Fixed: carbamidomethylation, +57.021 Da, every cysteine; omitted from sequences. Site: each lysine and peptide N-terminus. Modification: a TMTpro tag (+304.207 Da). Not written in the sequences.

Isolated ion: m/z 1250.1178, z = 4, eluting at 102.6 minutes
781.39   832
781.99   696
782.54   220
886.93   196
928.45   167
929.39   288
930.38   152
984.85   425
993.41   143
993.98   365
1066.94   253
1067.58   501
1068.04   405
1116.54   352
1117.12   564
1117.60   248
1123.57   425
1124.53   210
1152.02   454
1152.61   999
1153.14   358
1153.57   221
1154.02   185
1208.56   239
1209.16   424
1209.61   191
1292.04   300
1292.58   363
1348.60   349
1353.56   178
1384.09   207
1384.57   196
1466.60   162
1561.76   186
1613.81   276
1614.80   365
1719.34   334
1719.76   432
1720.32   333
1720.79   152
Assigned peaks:
  781.39 b8++
  886.93 b10++
  928.45 y15++
  929.39 y7
  930.38 y7 13C
  993.98 b12++
  1116.54 b14++
  1123.57 y9
  1124.53 y9 13C
  1152.02 b15++
  1208.56 b16++
  1292.04 y23++
  1348.60 y24++
  1353.56 y11
  1384.09 y25++ or b20-H2O++
  1466.60 y12
  1561.76 b8
  1613.81 y13
  1719.34 y31++
First choice: SSECMKDDPITLFVALSPQGTAQGELFLDDGHTFNYQTR (90%)
PTMs: only the fixed ones; Monoisotopic mass: 4996.4508 Da; Error: -1.7 ppm; Matched intensity: 43%; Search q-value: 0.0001; Order not shown by the fragments: S1-D8, P9-I10, T11-L12, F13-V14, S17-G24, E25-L26, G31-H32, T33-R39

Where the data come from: This sample is of Homo sapiens origin. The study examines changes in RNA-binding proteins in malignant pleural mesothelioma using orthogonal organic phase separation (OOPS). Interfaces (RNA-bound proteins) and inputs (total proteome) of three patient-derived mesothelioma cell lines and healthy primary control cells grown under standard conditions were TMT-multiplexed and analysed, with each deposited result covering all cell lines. Sample details: material: cultured cells; mixed conditions: mesothelioma patient-derived cell lines 7T, 8T, 13T and healthy primary control cells. The protease here was trypsin. Recorded with CID fragmentation (instrument: Orbitrap Fusion Lumos). Fragments were measured at unit resolution, so match them within 0.5 m/z.